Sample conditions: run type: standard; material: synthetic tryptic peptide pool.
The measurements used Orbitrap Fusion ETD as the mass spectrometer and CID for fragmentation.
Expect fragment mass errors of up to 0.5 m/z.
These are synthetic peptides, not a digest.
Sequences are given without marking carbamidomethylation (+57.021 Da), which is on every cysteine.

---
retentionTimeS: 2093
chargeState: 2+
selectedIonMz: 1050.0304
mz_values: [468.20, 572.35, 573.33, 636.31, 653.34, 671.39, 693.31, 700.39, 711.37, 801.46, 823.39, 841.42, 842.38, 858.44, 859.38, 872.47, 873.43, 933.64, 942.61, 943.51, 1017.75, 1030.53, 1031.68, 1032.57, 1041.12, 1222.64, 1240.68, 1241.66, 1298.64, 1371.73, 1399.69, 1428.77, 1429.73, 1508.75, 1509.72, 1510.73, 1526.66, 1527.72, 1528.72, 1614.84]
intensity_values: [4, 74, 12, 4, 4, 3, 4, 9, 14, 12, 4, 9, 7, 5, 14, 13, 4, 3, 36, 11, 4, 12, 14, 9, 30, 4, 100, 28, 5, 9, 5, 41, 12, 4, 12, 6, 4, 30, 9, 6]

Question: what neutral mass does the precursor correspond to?
Take the m/z, subtract 1.00728, multiply what remains by 2, and you get 2098.046 Da.

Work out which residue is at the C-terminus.
R, arginine.

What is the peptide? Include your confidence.
QSPATSVGMPLSAATQPGSVGR
Reliability: high

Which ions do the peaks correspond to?
468.20: b5-NH3; 572.35: y6 or b6; 653.34: b7-H2O; 671.39: b7; 700.39: y7; 711.37: b8-NH3; 801.46: y8; 841.42: b9-H2O; 858.44: y18^2+; 859.38: b9; 872.47: y9; 873.43: y9 isotope; 933.64: y20-H2O^2+; 942.61: y20^2+; 943.51: y10; 1030.53: y11; 1041.12: prec-H2O^2+; 1222.64: y13-H2O; 1240.68: y13; 1241.66: y13 isotope; 1298.64: b14; 1371.73: y14; 1399.69: b15; 1428.77: y15; 1429.73: y15 isotope; 1509.72: b16-H2O; 1527.72: b16 or y16; 1614.84: y17